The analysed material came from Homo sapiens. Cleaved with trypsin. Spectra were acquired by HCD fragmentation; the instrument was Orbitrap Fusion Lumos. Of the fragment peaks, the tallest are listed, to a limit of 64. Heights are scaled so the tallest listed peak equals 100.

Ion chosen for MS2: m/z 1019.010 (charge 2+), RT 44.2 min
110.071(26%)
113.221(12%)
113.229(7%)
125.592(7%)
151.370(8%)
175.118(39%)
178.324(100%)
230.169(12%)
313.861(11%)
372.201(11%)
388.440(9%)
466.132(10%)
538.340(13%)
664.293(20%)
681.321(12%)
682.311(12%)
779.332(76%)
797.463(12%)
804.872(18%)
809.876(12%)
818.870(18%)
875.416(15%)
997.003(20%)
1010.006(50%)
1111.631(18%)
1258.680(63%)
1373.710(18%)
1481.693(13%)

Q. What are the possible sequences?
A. {"AGSRYEDFSNLGTTHLLR": "99%"}

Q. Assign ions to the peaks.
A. y1 = 175.118, y4 = 538.340, y7 = 797.463, y10 = 1111.631, y11 = 1258.680, y12 = 1373.710, b4 = 372.201, b6 = 664.293, b7 = 779.332, b15 2+ = 818.870, b16 2+ = 875.416, b14-H2O = 1481.693, b15-H2O 2+ = 809.876, prec-H2O 2+ = 1010.006, imm(H) = 110.071